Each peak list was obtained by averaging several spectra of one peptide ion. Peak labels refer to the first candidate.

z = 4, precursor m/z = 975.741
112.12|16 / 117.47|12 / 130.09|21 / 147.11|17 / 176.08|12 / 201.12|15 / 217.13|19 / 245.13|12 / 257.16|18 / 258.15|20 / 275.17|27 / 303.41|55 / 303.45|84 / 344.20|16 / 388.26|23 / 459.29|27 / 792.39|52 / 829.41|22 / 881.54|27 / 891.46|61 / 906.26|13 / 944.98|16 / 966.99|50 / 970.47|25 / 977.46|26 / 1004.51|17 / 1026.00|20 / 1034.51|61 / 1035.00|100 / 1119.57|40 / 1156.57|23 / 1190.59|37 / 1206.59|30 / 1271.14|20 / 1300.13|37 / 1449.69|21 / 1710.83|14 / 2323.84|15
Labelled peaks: y1-NH3+ (130.09) | y1+ (147.11) | b2+ (201.12) | int(PF-CO) (217.13) | int(PF) (245.13) | y2-H2O+ (257.16) | y2-NH3+ (258.15) | y2+ (275.17) | int(PFV) (344.20) | y3+ (388.26) | y4+ (459.29) | y7+ (792.39) | y8+ (891.46) | b18++ (970.47) | b19-NH3++ (1026.00) | b19++ (1034.51) | b19++ isotope (1035.00) | y10+ (1119.57) | b21++ (1156.57) | y11+ (1190.59)
Top candidate: ISLDEAM[Oxidation]ASGHVKEQDLVQPFVEGLADIVDM[Oxidation]AAIQK
Assignment confidence: 0.90
Modifications: oxidation on M7 and oxidation on M31 | Elemental formula: C169H275N43O58S2 | Monoisotopic mass: 3898.9333 Da | Bond coverage: 12 of 35 | Source protein: Phosphoglucomutase (pgm, P36938) | Protein positions: 191-226 | Taxon: Escherichia coli | Residues whose order the peaks leave open: I1-S2, L3-V18, P20-F21, V22-L25, D27-I28, D30-A32

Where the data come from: Taxon: Escherichia coli. Precursor fragmentation: HCD.